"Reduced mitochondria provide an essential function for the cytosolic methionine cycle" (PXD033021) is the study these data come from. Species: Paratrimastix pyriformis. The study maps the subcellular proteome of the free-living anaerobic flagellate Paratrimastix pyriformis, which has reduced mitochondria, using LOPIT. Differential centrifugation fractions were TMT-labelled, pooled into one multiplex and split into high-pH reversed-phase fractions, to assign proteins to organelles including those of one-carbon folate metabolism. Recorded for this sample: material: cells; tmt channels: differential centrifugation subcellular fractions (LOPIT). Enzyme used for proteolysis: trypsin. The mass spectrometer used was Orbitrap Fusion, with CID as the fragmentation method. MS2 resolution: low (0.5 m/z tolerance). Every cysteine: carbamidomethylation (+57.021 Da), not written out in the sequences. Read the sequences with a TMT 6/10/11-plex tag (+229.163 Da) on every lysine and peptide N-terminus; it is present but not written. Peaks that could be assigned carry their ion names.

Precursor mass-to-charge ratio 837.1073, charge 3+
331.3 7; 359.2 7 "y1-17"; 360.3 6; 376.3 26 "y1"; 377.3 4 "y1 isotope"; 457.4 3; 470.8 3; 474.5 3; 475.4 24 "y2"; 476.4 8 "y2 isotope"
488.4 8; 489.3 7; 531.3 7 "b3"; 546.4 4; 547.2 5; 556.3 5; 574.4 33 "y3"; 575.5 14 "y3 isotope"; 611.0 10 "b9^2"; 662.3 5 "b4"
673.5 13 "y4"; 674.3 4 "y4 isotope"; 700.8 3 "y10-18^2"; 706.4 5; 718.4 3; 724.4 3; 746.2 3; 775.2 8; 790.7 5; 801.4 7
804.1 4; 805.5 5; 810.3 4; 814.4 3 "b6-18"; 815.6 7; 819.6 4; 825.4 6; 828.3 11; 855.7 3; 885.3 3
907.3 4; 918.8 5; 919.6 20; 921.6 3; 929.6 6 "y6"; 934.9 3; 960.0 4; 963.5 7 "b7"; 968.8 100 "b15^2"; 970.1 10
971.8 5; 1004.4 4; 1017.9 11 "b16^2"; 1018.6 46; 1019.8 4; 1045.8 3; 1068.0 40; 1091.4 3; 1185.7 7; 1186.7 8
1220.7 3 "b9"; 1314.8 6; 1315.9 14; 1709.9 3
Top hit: AMVMLGMQECEAQQVVVK (very high)
Chemical formula: C101[13C]8H187N25[15N]2O31S4
Calculated monoisotopic mass: 2508.2978 Da
Mass error: +0.9 ppm
Matched intensity: 47%
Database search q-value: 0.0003
Protein's organism: Paratrimastix pyriformis
Residues whose order the peaks leave open: A1-V3, L5-M7, Q8-E9, C10-A12